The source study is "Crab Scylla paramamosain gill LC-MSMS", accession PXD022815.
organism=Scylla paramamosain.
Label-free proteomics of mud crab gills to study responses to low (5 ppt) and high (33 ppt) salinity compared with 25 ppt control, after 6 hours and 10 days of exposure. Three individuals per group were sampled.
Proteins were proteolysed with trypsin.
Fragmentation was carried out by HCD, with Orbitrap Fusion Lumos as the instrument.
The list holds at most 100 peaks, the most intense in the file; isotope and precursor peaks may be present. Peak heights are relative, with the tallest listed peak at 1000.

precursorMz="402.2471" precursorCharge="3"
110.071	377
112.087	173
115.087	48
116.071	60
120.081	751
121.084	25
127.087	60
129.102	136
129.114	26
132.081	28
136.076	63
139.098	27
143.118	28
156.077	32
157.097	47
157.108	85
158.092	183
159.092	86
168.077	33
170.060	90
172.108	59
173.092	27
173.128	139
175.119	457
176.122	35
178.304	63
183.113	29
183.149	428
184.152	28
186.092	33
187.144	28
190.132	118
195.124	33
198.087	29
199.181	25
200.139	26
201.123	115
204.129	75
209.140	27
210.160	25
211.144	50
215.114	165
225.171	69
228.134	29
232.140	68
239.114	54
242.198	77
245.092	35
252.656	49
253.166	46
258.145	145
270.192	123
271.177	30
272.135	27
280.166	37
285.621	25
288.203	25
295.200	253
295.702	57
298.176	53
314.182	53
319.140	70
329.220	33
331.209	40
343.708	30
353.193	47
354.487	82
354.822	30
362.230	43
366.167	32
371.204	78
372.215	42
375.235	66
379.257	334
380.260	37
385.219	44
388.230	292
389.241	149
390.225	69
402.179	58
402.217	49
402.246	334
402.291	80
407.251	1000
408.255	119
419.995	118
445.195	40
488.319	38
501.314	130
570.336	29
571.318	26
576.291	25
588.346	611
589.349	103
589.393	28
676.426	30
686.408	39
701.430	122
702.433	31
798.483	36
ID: RLHPISIGVGR
Certainty: 99%
Molecular formula: C53H93N19O13
Monoisotopic mass: 1203.7200 Da
Mass error: -0.5 ppm
Bonds covered: 9 of 10
Precursor neutral mass: 1203.719 Da
Cleavage: one end was not made by the enzyme
Order not fixed by the main ion series: R1-L2
Matched peaks:
H immonium	110.07
R-NH3 immonium	112.09
b2-NH3++	127.09
internal-GV-CO	129.10
a1	129.11
internal-GV	157.10
y1-H2O	157.11
y1-NH3	158.09
internal-IS-CO	173.13
y1	175.12
y1 isotope	176.12
internal-IS-H2O	183.11
internal-PI-CO	183.15
internal-PI-CO isotope	184.15
b3-H2O++	195.12
internal-IS	201.12
b3++	204.13
internal-PI	211.14
y2-NH3	215.11
y2	232.14
a2	242.20
b4++	252.66
b2-NH3	253.17
internal-SIG	258.15
b2	270.19
internal-PIS-H2O	280.17
internal-PIS	298.18
y3-NH3	314.18
y3	331.21
b6-H2O++	343.71
y4-NH3	371.20
a3	379.26
a3 isotope	380.26
y4	388.23
b3-H2O	389.24
b3-NH3	390.23
precursor+++	402.25
b3	407.25
b3 isotope	408.26
y5	501.31
y6-H2O	570.34
y6-NH3	571.32
y6	588.35
y6 isotope	589.35
b6-H2O	686.41
y7	701.43
y7 isotope	702.43
y8	798.48